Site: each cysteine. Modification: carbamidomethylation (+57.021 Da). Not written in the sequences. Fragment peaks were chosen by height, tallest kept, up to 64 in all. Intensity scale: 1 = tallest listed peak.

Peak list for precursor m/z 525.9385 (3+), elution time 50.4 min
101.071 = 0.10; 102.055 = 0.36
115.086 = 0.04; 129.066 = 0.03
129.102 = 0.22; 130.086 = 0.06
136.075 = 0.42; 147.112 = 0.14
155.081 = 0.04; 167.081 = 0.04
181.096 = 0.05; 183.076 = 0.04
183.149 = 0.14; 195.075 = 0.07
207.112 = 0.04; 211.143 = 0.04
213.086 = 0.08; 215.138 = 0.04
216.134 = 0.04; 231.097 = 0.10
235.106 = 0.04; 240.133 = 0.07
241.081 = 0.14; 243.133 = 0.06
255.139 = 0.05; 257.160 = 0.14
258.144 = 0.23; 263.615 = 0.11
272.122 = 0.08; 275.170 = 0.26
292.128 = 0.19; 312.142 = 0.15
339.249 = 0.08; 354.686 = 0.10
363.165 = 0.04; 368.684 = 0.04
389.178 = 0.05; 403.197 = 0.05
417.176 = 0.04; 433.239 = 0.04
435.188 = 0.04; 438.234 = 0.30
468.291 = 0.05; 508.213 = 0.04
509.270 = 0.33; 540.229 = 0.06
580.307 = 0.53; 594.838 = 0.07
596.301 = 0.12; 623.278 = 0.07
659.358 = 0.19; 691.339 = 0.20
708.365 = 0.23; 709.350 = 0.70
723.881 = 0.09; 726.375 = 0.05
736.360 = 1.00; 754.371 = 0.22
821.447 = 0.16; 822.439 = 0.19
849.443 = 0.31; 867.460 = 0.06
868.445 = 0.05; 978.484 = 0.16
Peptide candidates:
#1 EEERPLIEAAYQK | very high, 99%
Modified residues: none; Molecular formula: C69H110N18O24; Precursor error: -0.2 ppm; Intensity explained: 83%; Bonds covered: 10 of 12; Stretches of unproven order: R4-L6
Fragment annotation: 101.071 -> imm. Q, 102.055 -> a1+, 129.102 -> y1-H2O+, 130.086 -> y1-NH3+, 136.075 -> imm. Y, 147.112 -> y1+, 183.149 -> int(PL-CO), 207.112 -> int(AY-CO), 211.143 -> int(PL), 215.138 -> int(IE-CO), 231.097 -> a2+, 235.106 -> int(AY), 241.081 -> b2-H2O+, 243.133 -> int(IE), 255.139 -> y4++, 257.160 -> y2-H2O+, 258.144 -> y2-NH3+, 263.615 -> b4-H2O++, 272.122 -> int(EAA), 275.170 -> y2+, 292.128 -> int(YQ), 312.142 -> b5-H2O++, 363.165 -> int(AYQ), 368.684 -> b6-H2O++, 435.188 -> int(EAAY), 438.234 -> y3+, 509.270 -> y4+, 580.307 -> y5+, 594.838 -> y10++, 623.278 -> b5-H2O+, 659.358 -> y11++, 691.339 -> y6-H2O+, 709.350 -> y6+, 723.881 -> y12++, 726.375 -> a6+, 736.360 -> b6-H2O+, 754.371 -> b6+, 822.439 -> y7+, 849.443 -> b7-H2O+, 867.460 -> b7+, 978.484 -> b8-H2O+

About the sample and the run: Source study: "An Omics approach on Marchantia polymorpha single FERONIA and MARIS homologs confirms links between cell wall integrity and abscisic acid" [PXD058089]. Organism of origin: Marchantia polymorpha. The peptides come from proteins digested with trypsin. Which instrument and fragmentation? Q Exactive Plus and HCD.